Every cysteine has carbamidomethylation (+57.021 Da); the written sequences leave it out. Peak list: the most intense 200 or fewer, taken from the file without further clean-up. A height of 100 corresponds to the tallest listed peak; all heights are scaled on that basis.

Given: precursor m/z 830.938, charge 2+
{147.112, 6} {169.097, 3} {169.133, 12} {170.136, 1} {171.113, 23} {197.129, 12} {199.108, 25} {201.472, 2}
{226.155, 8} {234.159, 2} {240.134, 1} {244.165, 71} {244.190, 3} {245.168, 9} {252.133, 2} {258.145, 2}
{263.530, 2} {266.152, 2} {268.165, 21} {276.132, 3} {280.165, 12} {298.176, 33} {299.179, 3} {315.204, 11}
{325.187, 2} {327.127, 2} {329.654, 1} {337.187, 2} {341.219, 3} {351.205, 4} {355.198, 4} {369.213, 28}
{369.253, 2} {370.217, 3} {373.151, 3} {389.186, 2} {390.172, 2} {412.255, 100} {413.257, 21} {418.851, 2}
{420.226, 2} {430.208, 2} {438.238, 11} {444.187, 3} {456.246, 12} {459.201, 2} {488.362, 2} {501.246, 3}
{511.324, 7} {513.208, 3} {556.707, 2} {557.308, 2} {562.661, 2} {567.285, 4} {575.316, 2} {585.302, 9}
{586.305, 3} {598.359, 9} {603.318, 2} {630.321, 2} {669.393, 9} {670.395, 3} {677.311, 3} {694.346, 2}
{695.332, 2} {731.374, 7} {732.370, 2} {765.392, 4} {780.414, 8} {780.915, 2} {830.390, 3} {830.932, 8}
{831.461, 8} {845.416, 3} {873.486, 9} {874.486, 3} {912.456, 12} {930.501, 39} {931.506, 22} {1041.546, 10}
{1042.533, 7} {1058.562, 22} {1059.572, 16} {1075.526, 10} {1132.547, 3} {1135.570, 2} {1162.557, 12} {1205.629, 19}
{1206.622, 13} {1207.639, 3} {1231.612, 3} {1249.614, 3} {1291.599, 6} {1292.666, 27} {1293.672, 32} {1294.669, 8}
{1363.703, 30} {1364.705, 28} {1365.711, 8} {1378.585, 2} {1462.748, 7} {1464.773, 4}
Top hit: TPVASFQGGFASVPAPK
Assignment confidence: high
Mods: none | Chemical formula: C77H117N19O22 | Matched intensity: 84% | Protein: Acetyl-CoA acetyltransferase (B9G79_08670, A0A1Z3N832) | Species: Bdellovibrio bacteriovorus | Precursor neutral mass: 1659.861 Da
Peak annotations:
m/z 147.112: y1
m/z 169.097: internal PA
m/z 169.133: internal PV-CO
m/z 170.136: internal PV-CO M+1
m/z 171.113: a2
m/z 197.129: internal PV
m/z 199.108: b2
m/z 226.155: y2-H2O
m/z 240.134: internal VAS-H2O
m/z 244.165: y2
m/z 245.168: y2 M+1
m/z 258.145: internal VAS
m/z 266.152: internal PAP
m/z 268.165: internal PVA
m/z 276.132: internal FQ
m/z 280.165: b3-H2O
m/z 298.176: b3
m/z 299.179: b3 M+1
m/z 315.204: y3
m/z 341.219: a4
m/z 351.205: b4-H2O
m/z 355.198: internal PVAS
m/z 369.213: b4
m/z 370.217: b4 M+1
m/z 412.255: y4
m/z 413.257: y4 M+1
m/z 438.238: b5-H2O
m/z 456.246: b5
m/z 511.324: y5
m/z 575.316: a6
m/z 585.302: b6-H2O
m/z 586.305: b6-H2O M+1
m/z 598.359: y6
m/z 603.318: b6
m/z 630.321: internal PVASFQ
m/z 669.393: y7
m/z 670.395: y7 M+1
m/z 731.374: b7
m/z 780.414: y16++
m/z 780.915: y16++ M+1
m/z 845.416: b9
m/z 873.486: y9
m/z 874.486: y9 M+1
m/z 930.501: y10
m/z 931.506: y10 M+1
m/z 1041.546: y11-NH3
m/z 1058.562: y11
m/z 1059.572: y11 M+1
m/z 1132.547: b12-H2O
m/z 1205.629: y12
m/z 1206.622: y12 M+1
m/z 1231.612: b13-H2O
m/z 1249.614: b13
m/z 1292.666: y13
m/z 1293.672: y13 M+1
m/z 1294.669: y13 M+2
m/z 1363.703: y14
m/z 1364.705: y14 M+1
m/z 1365.711: y14 M+2
Likely also present: AGNEESYFAYQLDR (2+), giving y6 765.392, y7 912.456, y8 1075.526, y9 1162.557, y10 1291.599

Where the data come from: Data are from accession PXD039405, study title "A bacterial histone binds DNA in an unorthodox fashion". The sample was digested using trypsin. For these spectra the fragmentation method was HCD.